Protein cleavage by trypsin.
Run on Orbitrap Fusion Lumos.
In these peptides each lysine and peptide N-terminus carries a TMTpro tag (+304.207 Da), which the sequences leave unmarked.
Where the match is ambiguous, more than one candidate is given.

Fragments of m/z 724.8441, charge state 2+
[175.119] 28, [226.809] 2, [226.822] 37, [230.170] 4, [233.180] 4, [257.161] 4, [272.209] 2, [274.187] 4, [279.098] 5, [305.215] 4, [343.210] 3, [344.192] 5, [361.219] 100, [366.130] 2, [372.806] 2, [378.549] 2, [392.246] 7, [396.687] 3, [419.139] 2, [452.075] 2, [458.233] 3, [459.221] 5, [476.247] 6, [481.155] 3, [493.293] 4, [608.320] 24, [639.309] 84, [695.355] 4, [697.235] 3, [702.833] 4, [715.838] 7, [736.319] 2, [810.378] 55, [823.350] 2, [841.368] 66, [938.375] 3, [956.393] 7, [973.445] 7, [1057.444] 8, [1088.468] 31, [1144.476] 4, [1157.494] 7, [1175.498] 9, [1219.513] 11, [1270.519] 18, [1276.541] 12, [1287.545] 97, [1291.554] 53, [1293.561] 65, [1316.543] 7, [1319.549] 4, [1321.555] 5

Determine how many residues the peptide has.
Residue count: 10.

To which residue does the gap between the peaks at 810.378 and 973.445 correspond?
The spacing comes out at 163.067. That corresponds to tyrosine (Y), residue mass 163.063.

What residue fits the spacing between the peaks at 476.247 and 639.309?
The observed gap, 163.062, agrees with the residue mass of tyrosine (Y), 163.063.

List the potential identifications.
STDSDYDSVR
How sure: high, 99%

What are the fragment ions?
175.119: y1; 257.161: y2-NH3; 274.187: y2; 279.098: int. DY; 305.215: tag ion; 343.210: y3-H2O; 344.192: y3-NH3; 361.219: y3; 366.130: int. SDY; 392.246: b1; 419.139: int. TDSD; 458.233: y4-H2O; 459.221: y4-NH3; 476.247: y4; 481.155: int. DSDY; 493.293: b2; 608.320: b3; 639.309: y5; 695.355: b4; 715.838: precursor-H2O^2+; 736.319: y6-H2O; 810.378: b5; 823.350: y7-H2O; 841.368: y7; 938.375: y8-H2O; 956.393: y8; 973.445: b6; 1057.444: y9; 1088.468: b7; 1157.494: b8-H2O; 1175.498: b8